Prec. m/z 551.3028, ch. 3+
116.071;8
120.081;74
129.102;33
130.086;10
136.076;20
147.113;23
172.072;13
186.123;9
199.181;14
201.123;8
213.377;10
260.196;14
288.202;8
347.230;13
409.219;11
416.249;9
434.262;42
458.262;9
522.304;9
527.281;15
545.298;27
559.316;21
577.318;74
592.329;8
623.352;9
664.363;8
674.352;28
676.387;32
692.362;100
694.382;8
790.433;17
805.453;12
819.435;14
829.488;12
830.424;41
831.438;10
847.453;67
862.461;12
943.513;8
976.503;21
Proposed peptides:
#1 KSLESFLGNVE[Methyl]SSLK: probable
Modifications: methylation on E11 | Calculated monoisotopic mass: 1650.8829 Da | Precursor mass error: +2.2 ppm | Explained intensity: 83% | Cleavages seen: 11 of 14 | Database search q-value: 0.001 | Residues the ladder does not order: K1-E4
Peaks accounted for: {"y1+": 147.113, "y2+": 260.196, "y3+": 347.230, "y4+": 434.262, "y5+": 577.318, "y6+": 676.387, "y7+": 790.433, "y8+": 847.453, "b4+": 458.262, "b5+": 545.298, "b6+": 692.362, "b7+": 805.453, "b8+": 862.461, "b9+": 976.503, "y1-H2O+": 129.102, "y1-NH3+": 130.086, "y4-H2O+": 416.249, "y5-H2O+": 559.316, "y8-NH3+": 830.424, "y9-NH3+": 943.513, "b5-H2O+": 527.281, "b6-H2O+": 674.352, "a6+": 664.363, "int GN": 172.072, "int SL": 201.123, "imm(F)": 120.081}

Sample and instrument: Source species: Maribacter sp. MAR_2009_72. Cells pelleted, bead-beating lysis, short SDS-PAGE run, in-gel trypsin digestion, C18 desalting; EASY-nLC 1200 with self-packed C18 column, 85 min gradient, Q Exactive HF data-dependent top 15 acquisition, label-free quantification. Sample details: strain: MAR_2009_72 (DSM 29384); material: cells; medium: HaHa_100V with 0.3 g/L casamino acids; treatment: galactose; dose: 2 g/L; time: harvest at OD600 0.25. The proteins were cleaved with trypsin. Which instrument and fragmentation? Q Exactive HF and HCD.